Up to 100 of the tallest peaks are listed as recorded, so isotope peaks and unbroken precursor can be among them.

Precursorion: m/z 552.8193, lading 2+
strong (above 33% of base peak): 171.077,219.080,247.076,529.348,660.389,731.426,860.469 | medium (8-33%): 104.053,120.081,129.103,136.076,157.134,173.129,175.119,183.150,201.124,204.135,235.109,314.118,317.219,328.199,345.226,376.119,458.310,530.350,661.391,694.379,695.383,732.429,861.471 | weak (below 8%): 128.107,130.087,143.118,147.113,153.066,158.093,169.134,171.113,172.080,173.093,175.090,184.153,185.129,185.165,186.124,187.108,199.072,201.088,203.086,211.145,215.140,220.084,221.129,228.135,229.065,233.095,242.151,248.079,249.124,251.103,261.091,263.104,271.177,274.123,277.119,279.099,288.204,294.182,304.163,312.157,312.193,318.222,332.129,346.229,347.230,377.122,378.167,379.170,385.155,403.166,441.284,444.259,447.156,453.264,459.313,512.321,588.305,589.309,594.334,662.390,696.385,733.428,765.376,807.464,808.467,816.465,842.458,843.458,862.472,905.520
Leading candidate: VTPLTFEIGK
ID confidence: 90%
Modified residues: none; Calculated mass: 1103.6227 Da; Cleavages seen: 6 of 9; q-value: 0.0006; Taxon: Fusobacterium nucleatum; Residues whose order the peaks leave open: V1-T2, T5-E7
Marked peaks:
- 173.129: a2
- 120.081: F immonium
- 201.124: b2
- 129.103: y1-H2O
- 204.135: y2
- 317.219: y3
- 694.379: y6
- 186.124: y2-H2O
- 147.113: y1
- 130.087: y1-NH3
- 187.108: y2-NH3
- 807.464: y7
- 318.222: y3 iso1
Looks chimeric with: DMEAMAIGLR (2+, m/z 553.77): y1 175.119, b2 247.076, y2 288.204, y3 345.226, b3 376.119, b4 447.156, y4 458.310, y5 529.348, y6 660.389, y7 731.426, y8 860.469

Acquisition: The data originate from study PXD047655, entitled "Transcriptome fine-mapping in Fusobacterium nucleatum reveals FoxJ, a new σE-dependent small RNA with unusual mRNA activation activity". The sample was taken from Fusobacterium nucleatum subsp. nucleatum ATCC 23726. Sample conditions: strain: ATCC 23726; material: cells; genome: NZ_CP028109.1. Protease: trypsin. Peptides were fragmented with HCD and the spectra were recorded on Orbitrap Fusion.